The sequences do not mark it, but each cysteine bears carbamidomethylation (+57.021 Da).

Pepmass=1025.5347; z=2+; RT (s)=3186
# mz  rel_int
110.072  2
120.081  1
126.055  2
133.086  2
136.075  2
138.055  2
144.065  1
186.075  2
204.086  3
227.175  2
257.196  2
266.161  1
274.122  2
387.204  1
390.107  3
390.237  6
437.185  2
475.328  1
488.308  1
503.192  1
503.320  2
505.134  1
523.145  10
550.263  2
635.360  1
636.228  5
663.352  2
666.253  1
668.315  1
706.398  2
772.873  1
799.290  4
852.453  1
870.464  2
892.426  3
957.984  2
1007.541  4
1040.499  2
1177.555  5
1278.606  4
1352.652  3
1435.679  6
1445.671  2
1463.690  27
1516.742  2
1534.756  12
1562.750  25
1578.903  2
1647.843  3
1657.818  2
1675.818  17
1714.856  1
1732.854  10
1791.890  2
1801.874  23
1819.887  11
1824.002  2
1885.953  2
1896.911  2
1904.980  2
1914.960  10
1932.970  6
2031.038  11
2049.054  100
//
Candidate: (-17.03)-QDSASPIRTTHTGQVLGSLV (0.99)
Mods: cyclisation to pyroglutamate on the N-terminus
Formula: C87H144N26O31
Intensity explained: 48%
Backbone bonds with an ion: 12 of 19
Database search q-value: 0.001
Protein match: Cocaine esterase (CES2, O00748)
Species: Homo sapiens
Residues whose order the peaks leave open: Q1-D2, S3-S5, P6-T10
Marked peaks:
H immonium: 110.072
y5: 488.308
b13²⁺: 668.315
int(PIRTTH): 706.398
b15-H2O²⁺: 772.873
b19-H2O²⁺: 957.984
b10: 1040.499
b11: 1177.555
b12: 1278.606
a14: 1435.679
b14-H2O: 1445.671
b14: 1463.690
a15: 1534.756
b15: 1562.750
y15: 1578.903
a16: 1647.843
b16-H2O: 1657.818
b16: 1675.818
b17-H2O: 1714.856
b17: 1732.854
a18: 1791.890
b18-H2O: 1801.874
b18: 1819.887
y18: 1824.002
a19: 1904.980
b19-H2O: 1914.960
b19: 1932.970

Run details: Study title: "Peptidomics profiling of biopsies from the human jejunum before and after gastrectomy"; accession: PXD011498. The sample was prepared from Homo sapiens. Sample details: material: jejunum biopsy tissue; extract: peptides, guanidine HCl homogenate, acetonitrile precipitation, HLB solid phase extraction, reduced and alkylated. Note that the peptides were measured with no protease digestion. For these measurements the instrument was Q Exactive.